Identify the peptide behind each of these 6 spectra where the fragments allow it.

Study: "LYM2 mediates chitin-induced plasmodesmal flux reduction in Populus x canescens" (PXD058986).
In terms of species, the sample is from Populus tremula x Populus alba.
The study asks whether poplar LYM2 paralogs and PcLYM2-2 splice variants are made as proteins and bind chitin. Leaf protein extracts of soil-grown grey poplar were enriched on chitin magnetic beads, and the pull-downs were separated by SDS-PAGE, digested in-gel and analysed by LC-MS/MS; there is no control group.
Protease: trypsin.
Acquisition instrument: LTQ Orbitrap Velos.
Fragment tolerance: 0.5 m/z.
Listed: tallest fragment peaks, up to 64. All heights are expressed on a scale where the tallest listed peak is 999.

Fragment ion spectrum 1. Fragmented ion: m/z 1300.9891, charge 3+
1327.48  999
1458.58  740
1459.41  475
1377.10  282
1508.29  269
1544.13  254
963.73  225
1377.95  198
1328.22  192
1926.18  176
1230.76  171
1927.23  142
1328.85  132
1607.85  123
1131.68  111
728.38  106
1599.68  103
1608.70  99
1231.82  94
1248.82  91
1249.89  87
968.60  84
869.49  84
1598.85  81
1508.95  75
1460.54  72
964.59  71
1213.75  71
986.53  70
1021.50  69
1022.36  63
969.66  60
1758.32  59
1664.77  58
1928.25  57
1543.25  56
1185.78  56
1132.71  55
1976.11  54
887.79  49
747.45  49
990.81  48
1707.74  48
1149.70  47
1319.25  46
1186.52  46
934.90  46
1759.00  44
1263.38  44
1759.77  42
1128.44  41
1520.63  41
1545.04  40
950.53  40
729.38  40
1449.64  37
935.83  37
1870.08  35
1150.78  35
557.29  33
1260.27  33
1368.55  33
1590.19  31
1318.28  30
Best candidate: EGSITSIQAVYVPADDLTDPAPATTFAH(+57.02)LDATTVLSR [very low] or EGSITSIQAVYVPADDLTDPAPATTFAHLD(+57.02)ATTVLSR [very low]
Localization is not certain.
Neutral mass: 3899.945 Da
Assigned peaks (best match): 1327.48 = y(25)++, 1458.58 = y(27)++, 1377.10 = y(26)++, 963.73 = y(18)++, 1926.18 = y(18), 1230.76 = b(12)-H2O, 1927.23 = y(18) 13C, 1328.85 = b(13)-NH3, 1131.68 = b(11)-H2O, 1231.82 = b(12)-H2O 13C, 1248.82 = b(12) or b(25)-H2O++, 968.60 = b(10)-H2O, 869.49 = b(9)-H2O, 986.53 = b(10), 969.66 = b(10)-H2O 13C, 1543.25 = y(29)++, 1185.78 = y(22)++, 1132.71 = b(11)-H2O 13C, 1976.11 = b(19), 747.45 = y(7), 1149.70 = b(11), 1150.78 = b(11) 13C, 1318.28 = y(25)-H2O++

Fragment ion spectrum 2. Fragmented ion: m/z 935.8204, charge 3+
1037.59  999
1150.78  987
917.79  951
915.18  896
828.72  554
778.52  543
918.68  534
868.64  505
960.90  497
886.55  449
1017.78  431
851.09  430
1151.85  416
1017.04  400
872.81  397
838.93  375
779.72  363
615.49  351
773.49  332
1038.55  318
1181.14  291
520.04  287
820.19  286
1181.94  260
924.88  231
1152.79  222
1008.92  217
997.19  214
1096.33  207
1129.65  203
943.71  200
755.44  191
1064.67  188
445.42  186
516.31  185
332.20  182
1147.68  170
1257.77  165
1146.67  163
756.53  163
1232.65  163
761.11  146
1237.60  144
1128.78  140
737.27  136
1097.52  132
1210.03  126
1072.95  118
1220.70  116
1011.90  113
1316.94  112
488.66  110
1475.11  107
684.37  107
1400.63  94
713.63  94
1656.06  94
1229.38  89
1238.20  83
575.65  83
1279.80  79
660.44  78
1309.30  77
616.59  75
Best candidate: TAVATDTILN(+0.98)QQGQNVIC(+57.02)VYVAIGQK [low] or TAVATDTILNQ(+0.98)QGQNVIC(+57.02)VYVAIGQK [very low] or TAVATDTILNQQ(+0.98)GQNVIC(+57.02)VYVAIGQK [very low]
Localization is not certain.
Neutral mass: 2804.439 Da
Assigned peaks (best match): 1037.59 = y(9), 1150.78 = y(10), 828.72 = b(16)++, 778.52 = y(7), 868.64 = b(9)-H2O, 960.90 = y(17)++, 886.55 = b(9), 1151.85 = y(10) 13C, 1017.04 = y(18)++, 838.93 = y(15)++, 615.49 = y(6), 773.49 = b(8), 1038.55 = y(9) 13C, 1181.14 = b(22)++, 1096.33 = b(20)++, 1129.65 = b(11), 755.44 = b(8)-H2O, 445.42 = y(4), 516.31 = y(5), 332.20 = y(3), 1257.77 = b(12), 1237.60 = b(23)++, 660.44 = b(7), 616.59 = y(6) 13C

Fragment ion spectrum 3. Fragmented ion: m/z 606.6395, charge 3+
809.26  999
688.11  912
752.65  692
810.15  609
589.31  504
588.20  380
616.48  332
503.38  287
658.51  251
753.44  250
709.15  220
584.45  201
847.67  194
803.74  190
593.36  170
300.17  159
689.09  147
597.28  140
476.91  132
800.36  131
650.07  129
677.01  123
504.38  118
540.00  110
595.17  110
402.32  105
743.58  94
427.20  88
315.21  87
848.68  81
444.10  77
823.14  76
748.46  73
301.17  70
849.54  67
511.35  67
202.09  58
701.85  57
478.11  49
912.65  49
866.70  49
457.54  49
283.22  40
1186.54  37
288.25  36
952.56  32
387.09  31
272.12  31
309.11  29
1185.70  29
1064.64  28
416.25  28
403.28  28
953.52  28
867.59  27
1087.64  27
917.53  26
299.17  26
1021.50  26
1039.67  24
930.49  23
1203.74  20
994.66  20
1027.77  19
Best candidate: SNLEPLFESYITNLR, carrying a sodium ion in place of a proton (+21.982 Da) at an undetermined site [fairly high]
Neutral mass: 1816.897 Da
Assigned peaks: 809.26 = y(13)++, 688.11 = y(11)++, 752.65 = y(12)++, 616.48 = y(5), 503.38 = y(4), 658.51 = b(11)++, 709.15 = b(12)++, 476.91 = b(8)++, 800.36 = y(13)-NH3++ or y(13)-H2O++, 504.38 = y(4) 13C, 402.32 = y(3), 743.58 = y(12)-H2O++, 427.20 = b(4)-NH3, 315.21 = b(3), 444.10 = b(4), 511.35 = b(9)-H2O++, 202.09 = b(2), 288.25 = y(2), 952.56 = b(8), 416.25 = a(4), 403.28 = y(3) 13C, 1021.50 = b(9)-H2O, 1039.67 = b(9)

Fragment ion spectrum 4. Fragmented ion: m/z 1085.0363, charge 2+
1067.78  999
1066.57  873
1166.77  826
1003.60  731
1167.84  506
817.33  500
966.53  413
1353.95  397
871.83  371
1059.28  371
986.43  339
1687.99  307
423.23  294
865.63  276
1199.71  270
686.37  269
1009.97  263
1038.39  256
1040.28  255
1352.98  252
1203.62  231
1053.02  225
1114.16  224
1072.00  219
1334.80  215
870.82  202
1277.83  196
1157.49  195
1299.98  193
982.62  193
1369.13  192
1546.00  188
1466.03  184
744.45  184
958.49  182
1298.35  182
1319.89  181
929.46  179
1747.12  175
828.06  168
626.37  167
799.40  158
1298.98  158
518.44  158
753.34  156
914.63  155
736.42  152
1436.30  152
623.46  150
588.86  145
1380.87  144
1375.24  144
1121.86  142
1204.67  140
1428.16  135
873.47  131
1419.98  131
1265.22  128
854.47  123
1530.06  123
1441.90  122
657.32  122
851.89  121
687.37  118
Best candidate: ADLEM(+15.99)QIE(+57.02)SLTEELAYLK [low]
Neutral mass: 2168.058 Da
Assigned peaks: 1166.77 = y(10), 1003.60 = b(8), 1167.84 = y(10) 13C, 817.33 = b(7), 966.53 = y(8), 986.43 = b(8)-NH3, 423.23 = y(3), 865.63 = y(7), 686.37 = b(6)-H2O, 1352.98 = y(11), 1203.62 = b(10), 1334.80 = y(11)-H2O, 1466.03 = y(12), 799.40 = b(7)-H2O, 736.42 = y(6), 1204.67 = b(10) 13C

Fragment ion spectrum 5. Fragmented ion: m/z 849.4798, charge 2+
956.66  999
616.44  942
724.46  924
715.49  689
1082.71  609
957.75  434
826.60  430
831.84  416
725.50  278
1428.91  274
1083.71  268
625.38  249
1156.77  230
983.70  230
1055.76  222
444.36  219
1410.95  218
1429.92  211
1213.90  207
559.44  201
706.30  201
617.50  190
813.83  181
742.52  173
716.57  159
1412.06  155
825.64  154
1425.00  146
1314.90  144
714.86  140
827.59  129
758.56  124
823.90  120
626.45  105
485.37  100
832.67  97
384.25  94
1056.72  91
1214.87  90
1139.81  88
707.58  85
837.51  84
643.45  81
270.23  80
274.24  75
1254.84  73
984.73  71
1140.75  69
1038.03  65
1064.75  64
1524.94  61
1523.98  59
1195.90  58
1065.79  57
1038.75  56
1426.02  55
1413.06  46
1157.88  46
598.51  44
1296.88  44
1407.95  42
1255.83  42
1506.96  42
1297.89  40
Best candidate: (+57.02)-IVNTGTVLQVGDGIVR [medium]
Neutral mass: 1696.945 Da
Assigned peaks: 956.66 = y(9), 616.44 = y(6), 724.46 = b(7)-H2O, 715.49 = y(7), 1082.71 = b(10), 957.75 = y(9) 13C, 1428.91 = y(14), 1083.71 = b(10) 13C, 625.38 = b(6)-H2O, 1156.77 = y(11), 983.70 = b(9), 1055.76 = y(10), 444.36 = y(4), 1410.95 = y(14)-H2O, 1429.92 = y(14) 13C, 1213.90 = y(12), 559.44 = y(5), 617.50 = y(6) 13C, 742.52 = b(7), 716.57 = y(7) 13C, 1412.06 = y(14)-H2O 13C, 825.64 = y(8)-H2O, 1425.00 = b(14), 1314.90 = y(13), 485.37 = b(4), 384.25 = b(3), 1056.72 = y(10) 13C, 1214.87 = y(12) 13C, 1139.81 = b(11), 837.51 = b(8)-H2O, 643.45 = b(6), 270.23 = b(2), 274.24 = y(2), 1254.84 = b(12), 984.73 = b(9) 13C, 1140.75 = b(11) 13C, 1064.75 = b(10)-H2O, 1524.94 = b(15) 13C, 1523.98 = b(15), 1195.90 = y(12)-H2O, 1038.75 = y(10)-NH3, 1426.02 = b(14) 13C, 1157.88 = y(11) 13C, 1296.88 = y(13)-H2O, 1407.95 = b(14)-NH3, 1255.83 = b(12) 13C, 1506.96 = b(15)-NH3

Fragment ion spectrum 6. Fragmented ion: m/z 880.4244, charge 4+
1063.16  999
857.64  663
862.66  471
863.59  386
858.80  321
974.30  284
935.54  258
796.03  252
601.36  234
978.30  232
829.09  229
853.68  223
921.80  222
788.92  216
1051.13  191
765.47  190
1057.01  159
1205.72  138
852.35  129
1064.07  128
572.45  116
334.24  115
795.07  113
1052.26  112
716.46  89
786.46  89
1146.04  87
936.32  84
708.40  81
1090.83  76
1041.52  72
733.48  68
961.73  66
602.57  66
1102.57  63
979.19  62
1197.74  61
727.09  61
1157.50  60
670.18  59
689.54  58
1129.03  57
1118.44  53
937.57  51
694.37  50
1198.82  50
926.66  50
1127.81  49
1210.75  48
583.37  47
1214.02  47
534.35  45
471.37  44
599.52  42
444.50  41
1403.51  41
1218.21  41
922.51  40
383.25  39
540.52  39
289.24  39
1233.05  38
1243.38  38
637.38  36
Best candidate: GIYPAVDPLDSTSTM(+15.99)LQPQIVGEEH(+57.02)YETAQR [very low] or GIYPAVDPLDSTSTM(+15.99)LQPQIVGEEHYE(+57.02)TAQR [very low] or GIYPAVDPLDSTSTM(+15.99)LQPQIVGE(+57.02)EHYETAQR [very low] or GIYPAVDPLDSTSTM(+15.99)LQPQIVGEE(+57.02)HYETAQR [very low]
Localization is not certain.
Neutral mass: 3517.668 Da
Assigned peaks (best match): 857.64 = y(14)++, 935.54 = y(24)+++, 601.36 = b(6), 978.30 = y(16)++, 921.80 = y(15)++, 334.24 = b(3), 716.46 = b(7), 1146.04 = y(19)++, 1041.52 = b(10), 926.66 = b(9), 583.37 = b(6)-H2O